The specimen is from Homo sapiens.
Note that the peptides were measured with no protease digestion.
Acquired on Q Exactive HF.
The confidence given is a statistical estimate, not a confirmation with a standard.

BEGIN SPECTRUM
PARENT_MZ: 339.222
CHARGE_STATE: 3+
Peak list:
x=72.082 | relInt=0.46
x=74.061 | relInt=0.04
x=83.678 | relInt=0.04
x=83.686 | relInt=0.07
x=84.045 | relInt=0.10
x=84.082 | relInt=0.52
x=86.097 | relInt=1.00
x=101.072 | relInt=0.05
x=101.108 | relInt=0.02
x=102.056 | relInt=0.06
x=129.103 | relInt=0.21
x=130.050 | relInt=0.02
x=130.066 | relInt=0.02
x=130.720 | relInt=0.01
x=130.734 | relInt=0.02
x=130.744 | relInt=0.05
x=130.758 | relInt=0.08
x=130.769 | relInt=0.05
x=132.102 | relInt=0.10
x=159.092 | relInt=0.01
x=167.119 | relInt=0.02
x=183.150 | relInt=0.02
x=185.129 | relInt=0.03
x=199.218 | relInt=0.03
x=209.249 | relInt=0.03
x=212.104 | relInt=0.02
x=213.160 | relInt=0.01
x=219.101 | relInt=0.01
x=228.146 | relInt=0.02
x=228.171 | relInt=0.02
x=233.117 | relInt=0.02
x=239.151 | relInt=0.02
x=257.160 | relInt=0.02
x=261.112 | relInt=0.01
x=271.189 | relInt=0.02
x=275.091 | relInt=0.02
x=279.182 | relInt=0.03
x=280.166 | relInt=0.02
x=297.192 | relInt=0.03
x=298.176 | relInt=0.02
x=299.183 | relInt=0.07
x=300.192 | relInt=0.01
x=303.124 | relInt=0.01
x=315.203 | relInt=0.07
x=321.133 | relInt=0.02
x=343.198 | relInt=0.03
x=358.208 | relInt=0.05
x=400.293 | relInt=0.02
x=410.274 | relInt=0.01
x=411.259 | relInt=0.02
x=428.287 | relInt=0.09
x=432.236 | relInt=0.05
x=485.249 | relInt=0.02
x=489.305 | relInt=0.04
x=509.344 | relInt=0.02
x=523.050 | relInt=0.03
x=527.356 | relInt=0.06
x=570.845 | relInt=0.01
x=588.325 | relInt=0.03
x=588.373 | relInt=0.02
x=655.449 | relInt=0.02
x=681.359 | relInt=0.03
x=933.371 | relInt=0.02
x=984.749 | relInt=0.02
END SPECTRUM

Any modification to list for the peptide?
No modification to report.

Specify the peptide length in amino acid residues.
It has 9 residues.

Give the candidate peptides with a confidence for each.
KSVLVKQTI (98%)

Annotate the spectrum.
86.10  immonium L/I
84.08  immonium K-NH3
72.08  immonium V
132.10  y(1)
84.05  immonium Q-NH3
428.29  b(4)
315.20  b(3)
527.36  b(5)
101.07  immonium Q
358.21  int(KQT)
74.06  immonium T
489.31  y(4)
297.19  b(3)-H2O
343.20  y(3)-H2O
655.45  b(6)
228.17  int(VK)
588.37  y(5)
257.16  int(KQ)
411.26  b(4)-NH3
101.11  a(1)
400.29  a(4)
509.34  b(5)-H2O
298.18  b(3)-NH3
410.27  b(4)-H2O
300.19  int(SVL)
213.16  int(VL)

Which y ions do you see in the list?
y1, y4 and y5.

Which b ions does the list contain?
b3, b4, b5 and b6.